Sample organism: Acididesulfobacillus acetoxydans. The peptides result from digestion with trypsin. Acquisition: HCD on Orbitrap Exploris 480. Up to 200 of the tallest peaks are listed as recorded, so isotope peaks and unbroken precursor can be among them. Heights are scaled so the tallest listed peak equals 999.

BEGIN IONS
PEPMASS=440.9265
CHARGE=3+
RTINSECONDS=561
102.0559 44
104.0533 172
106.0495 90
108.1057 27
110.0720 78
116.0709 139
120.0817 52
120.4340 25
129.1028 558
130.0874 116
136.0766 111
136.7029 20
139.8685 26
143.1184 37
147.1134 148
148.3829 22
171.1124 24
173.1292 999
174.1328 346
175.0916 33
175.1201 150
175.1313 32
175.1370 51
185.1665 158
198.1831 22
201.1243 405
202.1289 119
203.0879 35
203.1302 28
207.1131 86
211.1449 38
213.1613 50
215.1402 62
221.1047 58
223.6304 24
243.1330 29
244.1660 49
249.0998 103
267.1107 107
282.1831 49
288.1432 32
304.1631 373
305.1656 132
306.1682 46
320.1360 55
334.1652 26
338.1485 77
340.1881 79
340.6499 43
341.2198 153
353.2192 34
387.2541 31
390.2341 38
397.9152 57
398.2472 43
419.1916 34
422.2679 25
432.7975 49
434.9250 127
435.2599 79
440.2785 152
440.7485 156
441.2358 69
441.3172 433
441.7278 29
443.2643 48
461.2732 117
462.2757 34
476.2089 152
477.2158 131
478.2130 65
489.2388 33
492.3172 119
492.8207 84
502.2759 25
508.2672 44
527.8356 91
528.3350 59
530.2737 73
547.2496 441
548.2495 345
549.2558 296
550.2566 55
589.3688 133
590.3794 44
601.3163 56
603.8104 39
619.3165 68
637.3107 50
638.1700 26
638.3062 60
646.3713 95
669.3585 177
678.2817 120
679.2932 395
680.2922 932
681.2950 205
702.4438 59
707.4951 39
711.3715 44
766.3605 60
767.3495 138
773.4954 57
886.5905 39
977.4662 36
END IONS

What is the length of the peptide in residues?
Number of residues: 13.

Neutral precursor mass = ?
1319.758 Da, found by subtracting 1.00728 from the m/z and multiplying the difference by 3.

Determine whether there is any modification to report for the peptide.
No modification to report.

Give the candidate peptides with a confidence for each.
{"EHAPLAIKASGVK": "confident"}

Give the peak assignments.
102.0559 is a1 | 110.0720 is immonium H | 129.1028 is y1-H2O | 130.0874 is y1-NH3 | 147.1134 is y1 | 249.0998 is b2-H2O | 267.1107 is b2 | 320.1360 is b3-H2O | 338.1485 is b3 | 387.2541 is y8²⁺ | 390.2341 is y4 | 397.9152 is y12³⁺ | 398.2472 is y12³⁺ isotope | 434.9250 is parent-H2O³⁺ | 435.2599 is parent-H2O³⁺ isotope | 443.2643 is y5-H2O | 461.2732 is y5 | 462.2757 is y5 isotope | 492.3172 is y10²⁺ | 492.8207 is y10²⁺ isotope | 527.8356 is y11²⁺ | 528.3350 is y11²⁺ isotope | 530.2737 is b5-H2O | 589.3688 is y6 | 601.3163 is b6-H2O | 619.3165 is b6 | 702.4438 is y7 | 773.4954 is y8 | 886.5905 is y9